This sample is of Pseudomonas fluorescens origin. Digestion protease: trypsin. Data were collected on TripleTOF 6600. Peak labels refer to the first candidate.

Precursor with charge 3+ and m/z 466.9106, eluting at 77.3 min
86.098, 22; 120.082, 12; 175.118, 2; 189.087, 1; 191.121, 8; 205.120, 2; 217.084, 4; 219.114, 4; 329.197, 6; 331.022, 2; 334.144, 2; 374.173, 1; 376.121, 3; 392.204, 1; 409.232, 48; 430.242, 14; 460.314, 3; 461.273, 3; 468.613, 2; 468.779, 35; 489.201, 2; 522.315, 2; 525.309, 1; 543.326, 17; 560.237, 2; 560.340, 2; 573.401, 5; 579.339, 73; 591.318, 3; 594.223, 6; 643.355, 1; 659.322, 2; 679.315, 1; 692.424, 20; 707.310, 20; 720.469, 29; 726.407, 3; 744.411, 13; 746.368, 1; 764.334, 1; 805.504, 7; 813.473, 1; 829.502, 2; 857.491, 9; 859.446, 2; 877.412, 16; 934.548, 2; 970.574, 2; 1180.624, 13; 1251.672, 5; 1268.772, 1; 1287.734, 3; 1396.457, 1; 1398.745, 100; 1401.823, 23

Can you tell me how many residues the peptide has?
The peptide has 12 residues.

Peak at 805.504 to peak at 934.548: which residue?
Spacing 129.044 -> glutamate (E), residue mass 129.043.

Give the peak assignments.
175.118 = y1 +R; 409.232 = y3 +PH; 205.120 = y3 2+; 522.315 = y4 +I; 579.339 = y5 +G; 692.424 = y6 +I; 805.504 = y7 +L; 934.548 = y8 +E; 1180.624 = y10 +DM; 1251.672 = y11 +A; 219.114 = b2 +FA; 334.144 = b3 +D; 594.223 = b5 +ME; 707.310 = b6 +L; 877.412 = b8 +IG; 392.204 = y3-NH3; 191.121 = a2; 679.315 = a6; 374.173 = internal MEL; 376.121 = internal DME; 489.201 = internal DMEL; 86.098 = imm L/I; 120.082 = imm F

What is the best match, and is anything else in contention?
FADMELIGIPHR, probability 99%